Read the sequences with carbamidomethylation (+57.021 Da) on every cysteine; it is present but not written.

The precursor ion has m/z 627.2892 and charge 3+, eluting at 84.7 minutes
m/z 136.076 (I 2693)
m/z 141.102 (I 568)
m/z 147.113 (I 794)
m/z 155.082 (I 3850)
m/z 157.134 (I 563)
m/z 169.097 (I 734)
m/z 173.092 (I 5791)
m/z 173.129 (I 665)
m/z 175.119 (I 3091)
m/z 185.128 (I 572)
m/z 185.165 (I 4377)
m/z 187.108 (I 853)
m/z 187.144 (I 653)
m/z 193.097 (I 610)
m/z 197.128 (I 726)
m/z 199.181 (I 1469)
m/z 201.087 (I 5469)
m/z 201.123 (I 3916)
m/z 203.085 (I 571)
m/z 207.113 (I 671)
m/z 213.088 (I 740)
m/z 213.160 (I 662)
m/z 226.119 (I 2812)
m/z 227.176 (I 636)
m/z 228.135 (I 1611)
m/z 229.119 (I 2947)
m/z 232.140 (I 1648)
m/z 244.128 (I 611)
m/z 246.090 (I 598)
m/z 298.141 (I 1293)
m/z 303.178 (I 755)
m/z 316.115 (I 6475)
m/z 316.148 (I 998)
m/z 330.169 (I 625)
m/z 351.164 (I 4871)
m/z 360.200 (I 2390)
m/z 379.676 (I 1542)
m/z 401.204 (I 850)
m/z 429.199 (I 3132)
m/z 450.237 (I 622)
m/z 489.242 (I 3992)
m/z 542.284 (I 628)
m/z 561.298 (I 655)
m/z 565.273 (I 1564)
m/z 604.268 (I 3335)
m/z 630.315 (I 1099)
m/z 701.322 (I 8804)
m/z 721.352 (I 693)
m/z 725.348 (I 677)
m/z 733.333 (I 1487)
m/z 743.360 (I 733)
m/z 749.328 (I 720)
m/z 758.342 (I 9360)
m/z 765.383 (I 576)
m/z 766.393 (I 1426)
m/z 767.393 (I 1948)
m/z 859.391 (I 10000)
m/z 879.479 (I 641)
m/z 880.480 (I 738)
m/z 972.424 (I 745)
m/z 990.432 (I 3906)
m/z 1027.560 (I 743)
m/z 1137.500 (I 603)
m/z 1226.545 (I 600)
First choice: AEDLINSFMTGPDEQGR
Confidence in the match: 99%
Modifications: none
Monoisotopic mass: 1878.8418 Da
Precursor error: +2.1 ppm
Matched intensity: 72%
Cleavages seen: 14 of 16
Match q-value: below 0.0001
From protein: Tryptophan synthase beta chain (trpB, A1B8L3)
Location: 2-18
Organism: Paracoccus denitrificans
Observed mass: 1878.846 Da
Matched peaks:
175.12 y1+
232.14 y2+
360.20 y3+
489.24 y4+
604.27 y5+
701.32 y6+
351.16 y6++
758.34 y7+
379.68 y7++
859.39 y8+
990.43 y9+
1137.50 y10+
201.09 b2+
316.12 b3+
429.20 b4+
542.28 b5+
743.36 b7+
972.42 y9-H2O+
725.35 b7-H2O+
173.09 a2+
401.20 a4+
155.08 int GP
199.18 int LI-CO
201.12 int DL-CO
213.09 int PD
227.18 int LI
228.14 int IN
229.12 int DL

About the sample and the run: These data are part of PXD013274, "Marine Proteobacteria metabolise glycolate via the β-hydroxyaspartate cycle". Taxon: Paracoccus denitrificans PD1222. Recorded for this sample: strain: PD1222; material: cells; time: mid-exponential phase; extract: SDS lysate, tryptic peptides (SP3). Proteins were cut into peptides with trypsin. Instrument used: Q Exactive.